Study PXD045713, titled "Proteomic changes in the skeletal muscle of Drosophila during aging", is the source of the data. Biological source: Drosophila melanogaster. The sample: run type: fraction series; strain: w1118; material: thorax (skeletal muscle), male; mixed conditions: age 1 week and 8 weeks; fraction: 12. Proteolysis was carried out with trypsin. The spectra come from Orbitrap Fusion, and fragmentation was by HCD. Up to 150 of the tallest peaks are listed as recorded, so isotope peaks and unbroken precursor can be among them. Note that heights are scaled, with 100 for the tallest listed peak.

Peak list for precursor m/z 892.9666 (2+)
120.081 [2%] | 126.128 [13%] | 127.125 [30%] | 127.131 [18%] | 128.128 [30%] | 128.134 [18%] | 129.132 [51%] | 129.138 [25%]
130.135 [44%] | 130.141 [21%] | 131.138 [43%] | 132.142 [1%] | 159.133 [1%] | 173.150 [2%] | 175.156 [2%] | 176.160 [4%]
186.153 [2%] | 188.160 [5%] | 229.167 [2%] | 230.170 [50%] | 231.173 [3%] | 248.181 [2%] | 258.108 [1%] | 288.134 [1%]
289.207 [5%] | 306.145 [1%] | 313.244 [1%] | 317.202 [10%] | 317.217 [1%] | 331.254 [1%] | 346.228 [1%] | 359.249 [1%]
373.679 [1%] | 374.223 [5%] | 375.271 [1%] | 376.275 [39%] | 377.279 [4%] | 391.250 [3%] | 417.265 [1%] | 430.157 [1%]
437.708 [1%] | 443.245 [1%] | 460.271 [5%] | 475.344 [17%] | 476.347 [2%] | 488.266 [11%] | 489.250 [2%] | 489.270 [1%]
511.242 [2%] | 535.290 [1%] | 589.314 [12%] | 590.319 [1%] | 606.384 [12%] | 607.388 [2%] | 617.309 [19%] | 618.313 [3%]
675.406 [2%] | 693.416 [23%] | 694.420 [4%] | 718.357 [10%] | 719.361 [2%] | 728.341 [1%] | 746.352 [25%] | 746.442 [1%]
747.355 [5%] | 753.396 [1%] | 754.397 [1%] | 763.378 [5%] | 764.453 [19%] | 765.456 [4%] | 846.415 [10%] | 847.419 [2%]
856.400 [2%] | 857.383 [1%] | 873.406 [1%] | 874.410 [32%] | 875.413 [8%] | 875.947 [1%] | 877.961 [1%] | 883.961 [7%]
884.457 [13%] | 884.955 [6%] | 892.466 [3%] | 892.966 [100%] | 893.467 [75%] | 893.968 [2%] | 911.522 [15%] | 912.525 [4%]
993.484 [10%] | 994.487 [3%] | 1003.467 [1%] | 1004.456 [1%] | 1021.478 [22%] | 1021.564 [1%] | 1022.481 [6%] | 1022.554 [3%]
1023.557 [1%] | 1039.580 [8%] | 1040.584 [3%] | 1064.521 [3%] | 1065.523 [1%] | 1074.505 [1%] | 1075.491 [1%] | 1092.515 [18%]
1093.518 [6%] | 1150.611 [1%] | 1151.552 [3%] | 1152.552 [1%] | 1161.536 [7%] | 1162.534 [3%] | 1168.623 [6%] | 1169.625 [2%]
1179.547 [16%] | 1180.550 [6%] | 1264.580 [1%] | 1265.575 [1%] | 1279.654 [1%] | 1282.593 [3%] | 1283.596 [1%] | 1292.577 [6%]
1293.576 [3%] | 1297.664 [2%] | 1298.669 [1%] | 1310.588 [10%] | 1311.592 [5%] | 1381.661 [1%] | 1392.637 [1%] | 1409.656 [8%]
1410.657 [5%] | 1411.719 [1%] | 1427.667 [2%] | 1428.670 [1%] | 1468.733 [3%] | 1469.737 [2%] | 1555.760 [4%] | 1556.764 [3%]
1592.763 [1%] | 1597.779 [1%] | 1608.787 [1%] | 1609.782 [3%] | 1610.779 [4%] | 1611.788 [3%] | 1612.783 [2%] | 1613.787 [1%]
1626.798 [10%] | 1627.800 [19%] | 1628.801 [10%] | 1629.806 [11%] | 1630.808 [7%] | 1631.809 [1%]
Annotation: 120.081 -> immonium F; 126.128 -> tag reporter; 127.125 -> tag reporter; 127.131 -> tag reporter; 128.128 -> tag reporter; 128.134 -> tag reporter; 129.132 -> tag reporter; 129.138 -> tag reporter; 130.135 -> tag reporter; 130.141 -> tag reporter; 131.138 -> tag reporter; 132.142 -> tag reporter isotope; 230.170 -> tag ion; 231.173 -> tag ion isotope; 258.108 -> int(EQ); 288.134 -> int(FAS-H2O); 289.207 -> a1; 306.145 -> int(FAS); 317.202 -> b1; 346.228 -> a2; 359.249 -> y1-NH3; 374.223 -> b2; 376.275 -> y1; 377.279 -> y1 isotope; 430.157 -> int(GNEE); 460.271 -> a3; 475.344 -> y2; 476.347 -> y2 isotope; 488.266 -> b3; 489.270 -> b3 isotope; 589.314 -> a4; 590.319 -> a4 isotope; 606.384 -> y3; 607.388 -> y3 isotope; 617.309 -> b4; 618.313 -> b4 isotope; 675.406 -> y4-H2O; 693.416 -> y4; 694.420 -> y4 isotope; 718.357 -> a5; 719.361 -> a5 isotope; 728.341 -> b5-H2O; 746.352 -> b5; 746.442 -> y5-H2O; 747.355 -> b5 isotope; 764.453 -> y5; 765.456 -> y5 isotope; 846.415 -> a6; 847.419 -> a6 isotope; 856.400 -> b6-H2O; 857.383 -> b6-NH3; 874.410 -> b6; 875.413 -> b6 isotope; 883.961 -> precursor-H2O++; 884.457 -> precursor-NH3++; 884.955 -> precursor-NH3++ isotope; 892.966 -> precursor++; 893.467 -> precursor++ isotope; 893.968 -> precursor++ 2nd isotope; 911.522 -> y6; 912.525 -> y6 isotope; 993.484 -> a7; 994.487 -> a7 isotope; 1003.467 -> b7-H2O; 1004.456 -> b7-NH3; 1021.478 -> b7; 1021.564 -> y7-H2O; 1022.481 -> b7 isotope; 1022.554 -> y7-NH3; 1023.557 -> y7-NH3 isotope; 1039.580 -> y7; 1040.584 -> y7 isotope; 1064.521 -> a8; 1065.523 -> a8 isotope; 1074.505 -> b8-H2O; 1075.491 -> b8-NH3; 1092.515 -> b8; 1093.518 -> b8 isotope; 1150.611 -> y8-H2O; 1151.552 -> a9; 1152.552 -> a9 isotope; 1161.536 -> b9-H2O; 1162.534 -> b9-H2O isotope; 1168.623 -> y8; 1169.625 -> y8 isotope; 1179.547 -> b9; 1180.550 -> b9 isotope; 1279.654 -> y9-H2O; 1282.593 -> a10; 1283.596 -> a10 isotope; 1292.577 -> b10-H2O; 1293.576 -> b10-H2O isotope; 1297.664 -> y9; 1298.669 -> y9 isotope; 1310.588 -> b10; 1311.592 -> b10 isotope; 1381.661 -> a11; 1392.637 -> b11-NH3; 1409.656 -> b11; 1410.657 -> b11 isotope; 1411.719 -> y10; 1468.733 -> y11; 1469.737 -> y11 isotope
Best hit: (+229.16)-SGNEEQFASMVK(+229.16)
Assignment confidence: very strong, 99%
Elemental formula: C71[13C]8H127N17[15N]2O25S
Calculated mass: 1783.9180 Da
Precursor neutral mass: 1783.919 Da